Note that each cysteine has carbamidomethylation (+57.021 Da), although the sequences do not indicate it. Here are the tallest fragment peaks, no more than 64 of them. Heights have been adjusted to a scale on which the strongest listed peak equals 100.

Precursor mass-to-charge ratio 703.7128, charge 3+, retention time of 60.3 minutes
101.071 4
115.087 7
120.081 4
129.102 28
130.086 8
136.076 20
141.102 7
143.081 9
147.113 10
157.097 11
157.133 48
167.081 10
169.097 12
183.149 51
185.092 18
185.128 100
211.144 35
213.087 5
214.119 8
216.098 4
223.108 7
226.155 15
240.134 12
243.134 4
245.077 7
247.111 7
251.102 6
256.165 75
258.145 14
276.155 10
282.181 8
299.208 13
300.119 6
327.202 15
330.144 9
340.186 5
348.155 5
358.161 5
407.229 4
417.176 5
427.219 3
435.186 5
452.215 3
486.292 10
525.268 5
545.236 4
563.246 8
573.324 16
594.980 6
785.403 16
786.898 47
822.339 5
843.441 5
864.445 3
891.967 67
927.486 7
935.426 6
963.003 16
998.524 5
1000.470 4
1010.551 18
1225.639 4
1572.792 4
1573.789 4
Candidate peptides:
1) IAAAPLPSYSQPKPDSPIEK, 0.99
PTMs: none
Formula: C96H153N23O30
Calculated monoisotopic mass: 2108.1154 Da
Matched intensity: 93%
Neutral mass: 2108.117 Da
Fragment assignments:
101.071 4 Imm-Q
115.087 7 int. AA-CO
120.081 4 unassigned
129.102 28 y1-H2O
130.086 8 y1-NH3
136.076 20 Imm-Y
141.102 7 int. AP-CO
143.081 9 int. AA
147.113 10 y1
157.097 11 int. PS-CO
157.133 48 a2
167.081 10 int. PS-H2O
169.097 12 int. AP
183.149 51 int. PL-CO
185.092 18 int. PS
185.128 100 b2
211.144 35 int. PL
213.087 5 int. PD
214.119 8 int. AAA
216.098 4 int. SQ
223.108 7 int. SY-CO
226.155 15 int. PK
240.134 12 int. AAP
243.134 4 int. IE
245.077 7 unassigned
247.111 7 unassigned
251.102 6 int. SY
256.165 75 b3
258.145 14 y2-H2O
276.155 10 y2
282.181 8 int. APL
299.208 13 a4
300.119 6 int. PDS
327.202 15 b4
330.144 9 int. PSY-H2O
340.186 5 int. PIE
348.155 5 int. PSY
358.161 5 unassigned
407.229 4 unassigned
417.176 5 unassigned
427.219 3 int. SPIE
435.186 5 int. PSYS
452.215 3 unassigned
486.292 10 y4
525.268 5 int. PKPDS
545.236 4 unassigned
563.246 8 int. PSYSQ
573.324 16 y5
594.980 6 unassigned
785.403 16 y7
786.898 47 y14++
822.339 5 unassigned
843.441 5 y15++
864.445 3 unassigned
891.967 67 y16++
927.486 7 y17++
935.426 6 unassigned
963.003 16 y18++
998.524 5 y19++
1000.470 4 unassigned
1010.551 18 y9
1225.639 4 y11
1572.792 4 y14
1573.789 4 y14 13C

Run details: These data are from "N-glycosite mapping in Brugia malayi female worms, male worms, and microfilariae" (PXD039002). Organism of origin: Brugia malayi. Sample conditions: material: microfilariae; time: microfilariae; treatment: PNGase F deglycosylation in 18O water; extract: total tryptic peptides (no enrichment). The enzyme used for digestion was trypsin. Instrument: Q Exactive, HCD.